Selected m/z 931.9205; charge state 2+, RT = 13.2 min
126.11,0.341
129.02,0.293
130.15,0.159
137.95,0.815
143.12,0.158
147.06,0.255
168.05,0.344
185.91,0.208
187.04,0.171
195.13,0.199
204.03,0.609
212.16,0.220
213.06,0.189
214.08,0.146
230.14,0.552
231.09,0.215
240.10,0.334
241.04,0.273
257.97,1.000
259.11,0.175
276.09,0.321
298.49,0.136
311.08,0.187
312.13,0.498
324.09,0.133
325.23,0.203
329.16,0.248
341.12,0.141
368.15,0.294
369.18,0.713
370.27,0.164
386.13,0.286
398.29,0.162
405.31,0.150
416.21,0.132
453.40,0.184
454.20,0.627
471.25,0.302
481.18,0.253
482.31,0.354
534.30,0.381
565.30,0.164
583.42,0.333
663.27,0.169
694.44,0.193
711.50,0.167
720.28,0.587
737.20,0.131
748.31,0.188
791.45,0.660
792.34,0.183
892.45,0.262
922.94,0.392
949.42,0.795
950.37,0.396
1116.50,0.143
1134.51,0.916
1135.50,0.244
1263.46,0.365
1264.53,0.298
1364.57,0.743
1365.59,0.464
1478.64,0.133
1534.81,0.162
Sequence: QEAGITEGQGTAGEEEEK
Match probability: 99%
Modified residues: none
Chemical formula: C74H119N21O35
Calculated monoisotopic mass: 1861.8177 Da
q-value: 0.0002
Peak identities: y1-18 = 129.02, y1 = 147.06, a2 = 230.14, b2-18 = 240.10, b2 = 257.97, y2 = 276.09, b3-18 = 311.08, b3-17 = 312.13, b3 = 329.16, b4-18 = 368.15, b4-17 = 369.18, b4-17 13C = 370.27, b4 = 386.13, y3 = 405.31, a5 = 471.25, b5-18 = 481.18, b5-17 = 482.31, y4 = 534.30, y5 = 663.27, b7-18 = 711.50, y6 = 720.28, y7 = 791.45, y7 13C = 792.34, y8 = 892.45, precursor-18(2+) = 922.94, y9 = 949.42, y9 13C = 950.37, y11-18 = 1116.50, y11 = 1134.51, y11 13C = 1135.50, y12 = 1263.46, y12 13C = 1264.53, y13 = 1364.57, y13 13C = 1365.59, y15 = 1534.81

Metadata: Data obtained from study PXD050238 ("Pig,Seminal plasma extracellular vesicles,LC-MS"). Sample species: Sus scrofa domesticus. Recorded for this sample: strain: Yorkshire; material: seminal plasma extracellular vesicles; extract: ultracentrifugation-isolated vesicles, urea lysis, FASP trypsin digest. The proteins underwent trypsin digestion. Setup: Orbitrap Fusion, HCD. Fragment m/z values are accurate only to about 0.5.